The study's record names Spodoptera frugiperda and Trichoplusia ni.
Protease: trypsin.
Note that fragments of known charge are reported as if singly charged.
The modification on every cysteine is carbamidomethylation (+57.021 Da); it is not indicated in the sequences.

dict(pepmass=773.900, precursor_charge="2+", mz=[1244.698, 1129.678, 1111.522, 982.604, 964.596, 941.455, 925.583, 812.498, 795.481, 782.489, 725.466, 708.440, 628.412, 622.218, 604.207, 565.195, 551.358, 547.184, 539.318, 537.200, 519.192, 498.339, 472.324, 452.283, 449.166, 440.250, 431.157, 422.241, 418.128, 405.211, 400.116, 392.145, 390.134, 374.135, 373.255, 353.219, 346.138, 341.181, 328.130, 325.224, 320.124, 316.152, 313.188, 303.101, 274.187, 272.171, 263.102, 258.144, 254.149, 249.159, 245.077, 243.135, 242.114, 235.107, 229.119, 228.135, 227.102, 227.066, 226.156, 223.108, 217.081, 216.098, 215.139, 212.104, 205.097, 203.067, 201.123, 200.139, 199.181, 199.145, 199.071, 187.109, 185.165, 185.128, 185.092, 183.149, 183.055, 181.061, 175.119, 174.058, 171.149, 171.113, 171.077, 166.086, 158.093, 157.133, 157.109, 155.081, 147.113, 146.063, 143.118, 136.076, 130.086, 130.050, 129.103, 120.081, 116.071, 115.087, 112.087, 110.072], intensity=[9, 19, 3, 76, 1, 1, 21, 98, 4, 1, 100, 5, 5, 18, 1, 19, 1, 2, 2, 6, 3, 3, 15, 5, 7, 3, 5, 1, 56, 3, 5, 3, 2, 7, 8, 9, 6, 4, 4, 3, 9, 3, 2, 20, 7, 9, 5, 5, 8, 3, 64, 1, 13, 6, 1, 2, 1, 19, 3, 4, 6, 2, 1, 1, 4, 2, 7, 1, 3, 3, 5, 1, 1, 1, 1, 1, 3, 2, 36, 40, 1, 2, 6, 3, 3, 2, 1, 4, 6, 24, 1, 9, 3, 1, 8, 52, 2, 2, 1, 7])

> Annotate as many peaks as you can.
175.119  y(1) +R
274.187  y(2) +V
373.255  y(3) +V
472.324  y(4) +V
628.412  y(6) +GV
725.466  y(7) +P
812.498  y(8) +S
925.583  y(9) +L
982.604  y(10) +G
1129.678  y(11) +F
1244.698  y(12) +D
174.058  b(1) +[Acetyl]-M
303.101  b(2) +E
418.128  b(3) +D
565.195  b(4) +F
622.218  b(5) +G
157.109  y(1)-H2O
158.093  y(1)-NH3
708.440  y(7)-NH3
964.596  y(10)-H2O
400.116  b(3)-H2O
547.184  b(4)-H2O
604.207  b(5)-H2O
146.063  a(1)
390.134  a(3)
537.200  a(4)
143.118  internal GL-CO
155.081  internal PG
171.113  internal GL
171.149  internal VV-CO
185.092  internal SP
199.145  internal VV
201.123  internal LS
205.097  internal FG
217.081  internal ED-CO
227.066  internal ED-H2O
235.107  internal DF-CO
242.114  internal SPG
245.077  internal ED
254.149  internal PGV
258.144  internal GLS
263.102  internal DF
320.124  internal DFG
341.181  internal SPGV
353.219  internal PGVV
374.135  internal EDF-H2O
392.145  internal EDF
405.211  internal FGLS
449.166  internal EDFG
452.283  internal PGVVV
551.358  internal PGVVVV
112.087  imm R-NH3
120.081  imm F

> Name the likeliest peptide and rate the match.
[Acetyl]-MEDFGLSPGVVVVR, probability 99%

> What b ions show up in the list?
b1, b2, b3, b4 and b5.

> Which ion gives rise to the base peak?
The m/z 725.466 peak is y(7), meaning the last 7 residues (PGVVVVR), charge 1+.